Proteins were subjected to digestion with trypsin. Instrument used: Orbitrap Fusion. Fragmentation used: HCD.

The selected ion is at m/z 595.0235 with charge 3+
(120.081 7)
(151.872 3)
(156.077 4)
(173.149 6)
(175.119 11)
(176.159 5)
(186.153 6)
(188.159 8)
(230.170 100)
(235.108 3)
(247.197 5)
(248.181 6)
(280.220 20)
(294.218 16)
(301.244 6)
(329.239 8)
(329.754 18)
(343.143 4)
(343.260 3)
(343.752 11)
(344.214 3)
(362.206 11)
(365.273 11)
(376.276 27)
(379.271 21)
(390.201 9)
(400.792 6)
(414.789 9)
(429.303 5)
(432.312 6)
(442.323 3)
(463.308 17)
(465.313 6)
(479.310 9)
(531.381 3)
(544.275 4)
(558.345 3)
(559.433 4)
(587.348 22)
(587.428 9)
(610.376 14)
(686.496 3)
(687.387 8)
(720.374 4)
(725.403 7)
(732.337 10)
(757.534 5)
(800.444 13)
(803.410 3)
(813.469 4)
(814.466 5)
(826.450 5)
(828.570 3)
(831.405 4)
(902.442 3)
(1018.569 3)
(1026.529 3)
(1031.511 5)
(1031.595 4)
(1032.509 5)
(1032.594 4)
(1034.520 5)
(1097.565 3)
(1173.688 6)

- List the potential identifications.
  [TMT6plex]-K[TMT6plex]VAAETDFSK[TMT6plex] (high, 99%)

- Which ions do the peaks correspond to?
  376.276 [y1], 463.308 [y2], 610.376 [y3], 725.403 [y4], 826.450 [y5], 1026.529 [y7], 1097.565 [y8], 587.428 [b1], 294.218 [b1++], 686.496 [b2], 343.752 [b2++], 757.534 [b3], 379.271 [b3++], 828.570 [b4], 414.789 [b4++], 479.310 [b5++], 1173.688 [b7], 587.348 [b7++], 559.433 [a1], 120.081 [Imm-F], 230.170 [intact tag]